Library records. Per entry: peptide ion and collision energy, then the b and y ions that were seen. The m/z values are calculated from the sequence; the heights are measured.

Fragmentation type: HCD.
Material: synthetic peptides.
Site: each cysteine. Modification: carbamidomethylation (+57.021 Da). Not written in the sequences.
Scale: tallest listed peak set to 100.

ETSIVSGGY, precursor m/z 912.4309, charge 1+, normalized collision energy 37
182.081 61 y1
231.098 39 b2
239.103 61 y2
296.124 25 y3
318.130 100 b3
383.156 21 y4
431.214 11 b4
482.225 7 y5

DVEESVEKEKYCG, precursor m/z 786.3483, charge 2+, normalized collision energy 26
215.103 64 b2
236.070 98 y2
344.145 53 b3
399.133 48 y3
473.188 32 b4
506.742 3 y8²⁺
527.228 33 y4
550.258 21 y9²⁺
560.220 23 b5
587.285 3 b10²⁺
614.779 42 y10²⁺
656.271 27 y5
659.288 7 b6
668.817 39 b11²⁺
679.301 100 y11²⁺
728.835 36 y12²⁺
748.832 57 b12²⁺
784.366 42 y6
788.331 13 b7
913.408 65 y7
1012.477 31 y8
1045.468 24 b9
1099.509 51 y9
1173.563 35 b10
1228.551 22 y10
1336.627 25 b11
1357.594 14 y11

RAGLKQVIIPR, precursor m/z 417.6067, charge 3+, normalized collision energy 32
175.119 100 y1
228.146 4 b2
272.172 33 y2
285.167 19 b3
327.706 31 b6²⁺
377.240 12 b7²⁺
385.256 38 y3
398.251 52 b4
498.340 92 y4
526.346 67 b5
597.408 77 y5
654.405 15 b6
725.467 19 y6

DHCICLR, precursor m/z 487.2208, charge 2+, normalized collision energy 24
175.119 6 y1
253.093 77 b2
288.203 3 y2
413.124 17 b3
429.707 43 y6²⁺
448.234 16 y3
526.208 4 b4
561.318 26 y4
686.238 2 b5
721.348 100 y5
799.323 2 b6

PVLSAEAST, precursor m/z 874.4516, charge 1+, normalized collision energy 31
197.128 100 b2
310.213 80 b3
397.245 50 b4
468.282 27 b5
565.246 6 y6
597.324 61 b6
668.361 46 b7
678.330 9 y7
755.393 15 b8